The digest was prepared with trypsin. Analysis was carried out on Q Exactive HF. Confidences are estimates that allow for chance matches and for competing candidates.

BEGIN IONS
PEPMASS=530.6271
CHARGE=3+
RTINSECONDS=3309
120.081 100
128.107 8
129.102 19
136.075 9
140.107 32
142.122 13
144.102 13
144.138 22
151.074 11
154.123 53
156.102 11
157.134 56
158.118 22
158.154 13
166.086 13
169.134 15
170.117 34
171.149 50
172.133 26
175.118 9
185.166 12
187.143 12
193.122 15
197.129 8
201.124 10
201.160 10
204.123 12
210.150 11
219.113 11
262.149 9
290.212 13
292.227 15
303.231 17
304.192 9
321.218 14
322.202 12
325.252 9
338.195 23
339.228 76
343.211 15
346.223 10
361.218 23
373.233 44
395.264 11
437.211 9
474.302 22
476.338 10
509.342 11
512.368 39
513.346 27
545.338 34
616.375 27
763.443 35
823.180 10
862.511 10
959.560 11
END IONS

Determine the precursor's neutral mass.
1588.859 Da, the result of (m/z minus 1.00728) times 3.

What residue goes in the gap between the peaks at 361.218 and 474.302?
The interval measures 113.084 and matches leucine or isoleucine (L/I), residue mass 113.084.

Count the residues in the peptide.
It has 17 residues.

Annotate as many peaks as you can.
- 120.081: imm(F)
- 129.102: a2
- 175.118: y1
- 262.149: y2
- 343.211: y3-H2O
- 361.218: y3
- 474.302: y4
- 545.338: y5
- 616.375: y6
- 763.443: y7
- 862.511: y8
- 959.560: y9

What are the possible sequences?
VGGTSASAPVFAAIVSR, probability 0.99

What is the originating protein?
Tripeptidyl-peptidase sed3 (sed3, Q70GH4, Aspergillus fumigatus), residues 495 to 511 (not unique: other genes encoding it, 1).

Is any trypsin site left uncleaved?
No missed cleavages.

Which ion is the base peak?
The peak at m/z 120.081 comes from imm(F), that is, the immonium ion of phenylalanine.